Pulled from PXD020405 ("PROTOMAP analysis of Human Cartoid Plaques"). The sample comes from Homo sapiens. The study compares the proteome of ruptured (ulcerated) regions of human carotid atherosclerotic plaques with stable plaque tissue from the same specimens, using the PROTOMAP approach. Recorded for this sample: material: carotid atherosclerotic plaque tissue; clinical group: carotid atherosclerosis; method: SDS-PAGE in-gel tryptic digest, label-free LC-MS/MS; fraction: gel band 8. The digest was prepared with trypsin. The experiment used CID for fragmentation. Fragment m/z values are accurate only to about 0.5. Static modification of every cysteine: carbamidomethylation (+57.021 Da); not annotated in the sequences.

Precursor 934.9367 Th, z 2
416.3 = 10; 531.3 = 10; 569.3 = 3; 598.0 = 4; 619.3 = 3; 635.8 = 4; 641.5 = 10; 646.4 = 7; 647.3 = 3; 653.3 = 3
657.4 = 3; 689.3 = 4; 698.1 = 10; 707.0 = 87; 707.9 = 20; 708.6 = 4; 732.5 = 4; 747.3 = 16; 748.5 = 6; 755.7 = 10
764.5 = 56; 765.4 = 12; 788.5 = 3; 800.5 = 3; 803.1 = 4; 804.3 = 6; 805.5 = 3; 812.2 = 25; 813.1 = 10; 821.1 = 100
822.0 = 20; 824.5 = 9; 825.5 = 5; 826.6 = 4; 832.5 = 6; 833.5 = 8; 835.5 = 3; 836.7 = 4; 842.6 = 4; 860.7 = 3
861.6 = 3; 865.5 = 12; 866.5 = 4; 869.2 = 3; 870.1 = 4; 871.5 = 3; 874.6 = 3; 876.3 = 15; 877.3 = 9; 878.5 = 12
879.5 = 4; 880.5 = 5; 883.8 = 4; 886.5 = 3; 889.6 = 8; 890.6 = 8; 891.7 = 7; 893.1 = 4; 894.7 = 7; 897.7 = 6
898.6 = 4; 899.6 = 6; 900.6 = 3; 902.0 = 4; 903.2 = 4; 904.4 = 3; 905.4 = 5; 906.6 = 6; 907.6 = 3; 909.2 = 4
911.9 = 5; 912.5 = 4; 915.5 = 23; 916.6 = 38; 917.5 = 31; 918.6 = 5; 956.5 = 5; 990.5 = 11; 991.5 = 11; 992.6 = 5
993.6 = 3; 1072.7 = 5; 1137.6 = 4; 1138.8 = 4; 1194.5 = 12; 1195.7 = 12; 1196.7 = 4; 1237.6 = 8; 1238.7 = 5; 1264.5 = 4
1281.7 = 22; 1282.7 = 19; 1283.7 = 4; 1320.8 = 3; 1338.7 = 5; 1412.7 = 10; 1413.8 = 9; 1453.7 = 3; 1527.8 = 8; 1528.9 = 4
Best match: IDIN(deam)MSGFNETDDLKR (confidence 98%)
Modifications: deamidation on N4 | Calculated mass: 1867.8622 Da | Intensity explained: 46% | Backbone bonds with an ion: 13 of 15 | Protein: Plastin-3 (PLS3, P13797) | Protein positions: 321-336 | Species: Homo sapiens | Precursor neutral mass: 1867.859 Da
Marked peaks: y3 416.3 | y4 531.3 | y11(2+) 641.5 | y5 646.4 | b6-H2O 657.4 | y12(2+) 707.0 | b7 732.5 | y6 747.3 | y6 M+1 748.5 | y13(2+) 764.5 | y14(2+) 821.1 | y7 876.3 | y7 M+1 877.3 | y15(2+) 878.5 | y8 990.5 | y9 1137.6 | y10 1194.5 | y11 1281.7 | y11 M+1 1282.7 | b12 1338.7 | y12 1412.7 | y12 M+1 1413.8 | b13 1453.7